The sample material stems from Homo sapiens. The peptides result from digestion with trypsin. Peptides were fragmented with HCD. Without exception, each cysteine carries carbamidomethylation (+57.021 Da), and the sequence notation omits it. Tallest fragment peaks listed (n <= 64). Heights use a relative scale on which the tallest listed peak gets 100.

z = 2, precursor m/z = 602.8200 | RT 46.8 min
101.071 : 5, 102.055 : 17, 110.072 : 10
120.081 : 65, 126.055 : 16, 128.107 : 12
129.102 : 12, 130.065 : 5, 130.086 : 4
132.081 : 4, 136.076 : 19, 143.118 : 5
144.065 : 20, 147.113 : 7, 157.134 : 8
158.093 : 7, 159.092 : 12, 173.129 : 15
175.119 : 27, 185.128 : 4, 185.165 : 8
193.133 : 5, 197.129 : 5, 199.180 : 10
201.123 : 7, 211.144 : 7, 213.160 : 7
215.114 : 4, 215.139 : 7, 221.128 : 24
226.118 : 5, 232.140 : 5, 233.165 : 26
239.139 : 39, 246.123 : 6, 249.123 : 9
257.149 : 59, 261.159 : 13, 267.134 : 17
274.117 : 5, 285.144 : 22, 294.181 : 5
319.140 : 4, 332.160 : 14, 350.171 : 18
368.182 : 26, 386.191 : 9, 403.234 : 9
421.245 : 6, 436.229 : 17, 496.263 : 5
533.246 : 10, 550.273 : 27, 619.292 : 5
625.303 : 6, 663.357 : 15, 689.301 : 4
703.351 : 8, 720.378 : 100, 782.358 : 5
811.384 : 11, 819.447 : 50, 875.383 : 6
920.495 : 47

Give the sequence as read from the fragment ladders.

The precursor, m/z 602.8200 with charge state 2+, has neutral mass 1203.625 Da.

y fragments, read from the C-terminus, starting with one water and one proton (19.018):
y1 175.119: +156.101 = R
y2 232.140: +57.021 = G
y4 436.229: +204.089 = a gap that could be F + G
y5 550.273: +114.044 = N
y6 663.357: +113.084 = L/I
y7 720.378: +57.021 = G
y8 819.447: +99.069 = V
y9 920.495: +101.048 = T
Subtracting the last y ion from MH+: 284.14 = a gap that could be F + H

Start at 1.007 (a proton) and follow the b series from the N-terminus:
b2 285.144: +284.137 = a gap that could be F + H
b3 386.191: +101.047 = T

That gives {284.137}TVGLN{204.089}GR; these steps do not settle the rest. Read L as L or I.

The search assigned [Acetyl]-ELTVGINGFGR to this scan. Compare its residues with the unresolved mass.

284.137 = [Acetyl]-EL (calculated 284.137)
204.089 = GF (calculated 204.090)
Whole peptide: calculated 1203.625 Da, measured 1203.625.

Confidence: 99%
Identified fragments:
102.055 → imm E
120.081 → imm F
144.065 → a_1
158.093 → y_1-NH3
173.129 → internal TV-CO
175.119 → y_1
197.129 → internal LT-H2O
201.123 → internal TV
215.114 → y_2-NH3
215.139 → internal LT
232.140 → y_2
257.149 → a_2
267.134 → b_2-H2O
285.144 → b_2
319.140 → internal NGF
368.182 → b_3-H2O
386.191 → b_3
436.229 → y_4
533.246 → y_5-NH3
550.273 → y_5
663.357 → y_6
703.351 → y_7-NH3
720.378 → y_7
819.447 → y_8
920.495 → y_9